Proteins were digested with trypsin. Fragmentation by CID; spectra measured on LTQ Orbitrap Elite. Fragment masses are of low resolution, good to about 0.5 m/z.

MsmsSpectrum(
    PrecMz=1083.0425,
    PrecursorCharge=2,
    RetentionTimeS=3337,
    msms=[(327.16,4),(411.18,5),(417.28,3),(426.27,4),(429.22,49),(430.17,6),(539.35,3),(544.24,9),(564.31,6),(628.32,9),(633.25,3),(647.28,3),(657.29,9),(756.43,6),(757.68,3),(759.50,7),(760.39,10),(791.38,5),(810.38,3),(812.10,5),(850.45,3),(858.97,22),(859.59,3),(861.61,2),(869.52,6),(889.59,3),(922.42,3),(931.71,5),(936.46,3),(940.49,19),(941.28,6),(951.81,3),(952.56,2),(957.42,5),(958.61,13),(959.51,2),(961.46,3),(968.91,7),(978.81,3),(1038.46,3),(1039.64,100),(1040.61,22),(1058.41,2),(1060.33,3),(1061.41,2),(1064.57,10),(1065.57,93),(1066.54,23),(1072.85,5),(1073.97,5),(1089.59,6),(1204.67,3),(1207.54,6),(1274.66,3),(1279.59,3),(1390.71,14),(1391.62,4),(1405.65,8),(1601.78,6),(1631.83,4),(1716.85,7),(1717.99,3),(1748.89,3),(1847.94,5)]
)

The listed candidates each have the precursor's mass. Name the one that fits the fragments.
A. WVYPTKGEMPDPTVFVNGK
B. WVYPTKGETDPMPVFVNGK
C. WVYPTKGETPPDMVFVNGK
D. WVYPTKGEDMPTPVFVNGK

WVYPTKGEDMPTPVFVNGK, choice D.

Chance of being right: 0.99
Explained peaks:
417.28: y4
564.31: y5
647.28: b5
760.39: y7
810.38: y15^2+
858.97: y16^2+
861.61: y8
940.49: y9-H2O or y17^2+
958.61: y9
959.51: y9 13C
961.46: b8
1058.41: b9-H2O
1089.59: y10
1204.67: y11
1207.54: b10
1390.71: y13
1391.62: y13 13C
1405.65: b12
1716.85: y16
1717.99: y16 13C
1748.89: b15
1847.94: b16